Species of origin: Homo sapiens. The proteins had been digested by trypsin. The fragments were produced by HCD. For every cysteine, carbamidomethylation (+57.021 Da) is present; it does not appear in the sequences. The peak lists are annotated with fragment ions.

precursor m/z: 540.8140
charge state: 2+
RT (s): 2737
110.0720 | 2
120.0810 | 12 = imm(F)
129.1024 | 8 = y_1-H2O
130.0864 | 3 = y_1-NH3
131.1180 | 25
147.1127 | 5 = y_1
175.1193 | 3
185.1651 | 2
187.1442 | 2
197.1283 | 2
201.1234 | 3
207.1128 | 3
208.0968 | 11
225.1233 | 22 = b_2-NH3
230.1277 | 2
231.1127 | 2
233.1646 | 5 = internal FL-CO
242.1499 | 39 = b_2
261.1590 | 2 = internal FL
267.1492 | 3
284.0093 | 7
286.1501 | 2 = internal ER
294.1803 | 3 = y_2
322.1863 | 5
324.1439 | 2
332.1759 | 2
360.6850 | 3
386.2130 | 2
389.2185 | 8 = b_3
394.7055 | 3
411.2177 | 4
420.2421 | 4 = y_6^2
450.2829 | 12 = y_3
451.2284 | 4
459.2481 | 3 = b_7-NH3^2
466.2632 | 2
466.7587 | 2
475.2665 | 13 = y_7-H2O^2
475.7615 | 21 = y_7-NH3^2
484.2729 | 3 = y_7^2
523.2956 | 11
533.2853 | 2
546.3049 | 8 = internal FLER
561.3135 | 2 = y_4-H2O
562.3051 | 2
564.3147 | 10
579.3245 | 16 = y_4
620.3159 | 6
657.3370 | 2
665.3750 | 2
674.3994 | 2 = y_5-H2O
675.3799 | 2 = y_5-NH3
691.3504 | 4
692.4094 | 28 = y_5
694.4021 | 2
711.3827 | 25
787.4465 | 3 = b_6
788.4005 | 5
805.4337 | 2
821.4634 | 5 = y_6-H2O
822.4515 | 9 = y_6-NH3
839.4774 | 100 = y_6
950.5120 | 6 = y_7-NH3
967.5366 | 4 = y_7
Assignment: LQFLERFK (99%)
Molecular formula: C52H81N13O12; Monoisotopic mass: 1079.6128 Da; Source protein: Signal recognition particle receptor subunit beta (SRPRB, Q9Y5M8); Protein positions: 126-133; Residues the ladder does not order: none